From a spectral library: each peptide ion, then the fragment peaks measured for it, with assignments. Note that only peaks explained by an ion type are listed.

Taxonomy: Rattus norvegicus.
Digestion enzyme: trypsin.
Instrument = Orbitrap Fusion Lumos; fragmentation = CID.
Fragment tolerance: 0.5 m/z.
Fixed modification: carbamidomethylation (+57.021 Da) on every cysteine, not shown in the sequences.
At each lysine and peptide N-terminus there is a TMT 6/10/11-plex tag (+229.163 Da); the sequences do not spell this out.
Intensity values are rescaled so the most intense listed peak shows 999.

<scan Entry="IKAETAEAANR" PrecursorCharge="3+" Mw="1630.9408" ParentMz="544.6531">
<mz>175.2 350.8 386.3 431.2 450.9 501.4 538.8 601.4 631.2 645.5 672.6 729.5 732.4</mz>
<height>75 80 58 210 330 153 999 571 77 262 343 340 135</height>
<label>"y1" "b2²⁺" "b3²⁺" "y4 or y8²⁺" "b4²⁺" "b5²⁺" "precursor-H2O³⁺" "b7²⁺" "y6" "y10²⁺" "b9²⁺ or a2" "b10²⁺" "y7"</label>
</scan>
P(correct): 99%

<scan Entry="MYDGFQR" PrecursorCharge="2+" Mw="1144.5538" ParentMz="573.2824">
<mz>333.2 361.1 393.2 507.2 508.2 524.3 564.3 611.4 622.3 639.3 640.1 696.3 785.3 843.4 971.5</mz>
<height>33 56 54 935 58 67 391 46 32 999 50 145 108 154 151</height>
<label>"a1" "b1" "y6²⁺" "y4" "y4+i" "b2" "precursor-H2O²⁺" "a3" "y5" "b3" "b3+i" "b4" "y6" "b5" "b6"</label>
</scan>
P(correct): 95%

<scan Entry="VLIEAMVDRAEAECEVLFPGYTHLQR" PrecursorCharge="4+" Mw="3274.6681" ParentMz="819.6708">
<mz>486.2 654.4 664.3 728.7 764.6 829.0 874.6 971.5 973.7 991.9 1010.5 1023.2 1079.7 1118.5 1119.5 1153.3</mz>
<height>205 51 98 135 203 223 141 910 721 163 39 999 622 201 78 480</height>
<label>"y8²⁺" "y5" "b10²⁺" "b11²⁺" "b12²⁺ or y19³⁺" "b13²⁺" "y7" "y8" "b15²⁺" "b24³⁺" "y17²⁺" "b16²⁺" "b17²⁺" "y9" "y9+i" "b18²⁺"</label>
</scan>
P(correct): 99%

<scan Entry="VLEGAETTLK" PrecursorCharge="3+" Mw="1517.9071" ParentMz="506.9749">
<mz>295.8 346.2 350.3 376.3 377.2 414.7 456.2 465.3 489.3 490.3 501.0 515.9 563.4 571.4 572.4 590.4 628.3 699.3 700.3 828.5 829.4 911.5 1030.5</mz>
<height>27 30 21 619 55 38 136 100 484 54 542 106 999 23 423 56 26 55 15 111 35 48 11</height>
<label>"y3²⁺" "y4²⁺" "b5²⁺" "y1" "y1+i" "b6²⁺" "b7-H2O²⁺" "b7²⁺" "y2" "y2+i" "precursor-H2O³⁺" "b8²⁺" "b9-H2O²⁺" "b3" "b9²⁺" "y3" "b4" "b5" "b5+i" "b6" "b6+i" "b7-H2O" "b8"</label>
</scan>
P(correct): 99%